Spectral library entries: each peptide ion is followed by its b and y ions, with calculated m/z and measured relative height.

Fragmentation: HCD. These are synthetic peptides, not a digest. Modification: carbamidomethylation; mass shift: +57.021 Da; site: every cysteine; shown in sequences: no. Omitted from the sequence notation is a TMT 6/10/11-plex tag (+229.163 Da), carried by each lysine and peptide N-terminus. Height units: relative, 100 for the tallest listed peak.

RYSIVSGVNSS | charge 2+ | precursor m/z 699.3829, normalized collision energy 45
106.05	31	y1
193.08	60	y2
307.12	6	y3
386.27	57	b1
424.76	58	b5^2
468.28	74	b6^2
496.79	100	b7^2
546.32	13	b8^2
549.33	11	b2
603.35	16	b9^2
636.37	46	b3
749.45	57	b4
848.52	17	b5
935.55	28	b6
992.57	74	b7
1091.64	5	b8

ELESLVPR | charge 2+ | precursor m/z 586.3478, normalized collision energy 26
175.12	19	y1
272.17	32	y2
359.21	27	b1
371.24	6	y3
472.30	12	b2
484.32	4	y4
571.36	65	y5
601.34	53	b3
688.37	19	b4
700.40	15	y6
801.46	48	b5
813.48	31	y7
900.52	100	b6

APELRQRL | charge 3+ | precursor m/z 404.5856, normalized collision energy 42
132.10	4	y1
286.68	49	y4^2
288.20	4	y2
301.21	100	b1
343.23	14	y5^2
398.26	6	b2
398.75	5	b5^2
407.75	2	y6^2
416.26	15	y3
456.27	4	y7^2
462.78	3	b6^2
527.30	28	b3
640.39	2	b4

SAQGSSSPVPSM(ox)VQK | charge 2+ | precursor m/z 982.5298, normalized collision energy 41
317.20	68	b1
376.28	82	y1
388.24	60	b2
504.33	69	y2
516.30	65	b3
517.30	6	y7^2
573.32	42	b4
603.40	31	y3
747.38	60	b6
834.42	100	b7
931.47	10	b8
934.52	11	y6
1030.54	66	b9
1214.62	8	b11

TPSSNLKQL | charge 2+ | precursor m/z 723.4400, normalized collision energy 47
132.10	2	y1
260.16	2	y2
331.22	100	b1
428.27	3	b2
515.30	10	b3
593.86	3	b7^2
602.33	10	b4
617.42	25	y3
716.38	24	b5
730.50	7	y4
829.46	8	b6
844.55	4	y5
931.58	4	y6
1018.61	4	y7
1115.66	11	y8

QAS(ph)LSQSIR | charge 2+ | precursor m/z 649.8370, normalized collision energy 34
175.12	100	y1
288.20	19	y2
358.23	78	b1
375.24	24	y3
429.27	34	b2
503.29	18	y4
590.33	30	y5
703.41	41	y6
924.44	3	b6
1011.47	2	b7